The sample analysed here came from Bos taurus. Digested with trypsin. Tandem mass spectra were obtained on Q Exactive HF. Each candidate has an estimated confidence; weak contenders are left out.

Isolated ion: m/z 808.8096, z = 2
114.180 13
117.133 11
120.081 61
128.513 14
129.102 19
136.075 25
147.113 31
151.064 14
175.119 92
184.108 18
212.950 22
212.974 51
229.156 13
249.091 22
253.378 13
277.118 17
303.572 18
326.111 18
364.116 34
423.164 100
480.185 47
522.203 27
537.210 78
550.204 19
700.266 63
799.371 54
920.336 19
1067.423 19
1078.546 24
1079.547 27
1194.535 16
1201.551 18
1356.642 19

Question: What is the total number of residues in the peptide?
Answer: Residues: 13.

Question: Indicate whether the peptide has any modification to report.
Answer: Yes. The peptide carries the following: oxidation on M2 and trioxidation on C12.

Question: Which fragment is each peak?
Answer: [(175.12, "y1+"), (326.11, "y2+"), (423.16, "y3+"), (480.19, "y4+"), (537.21, "y5+"), (700.27, "y6+"), (1067.42, "y9+"), (249.09, "b2+"), (364.12, "b3+"), (550.20, "b4+"), (522.20, "a4+"), (120.08, "imm(F)"), (136.08, "imm(Y)")]

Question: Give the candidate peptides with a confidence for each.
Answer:
#1 TM[+15.9949]DWFGYYGGPC[+47.9847]R (confidence 0.90)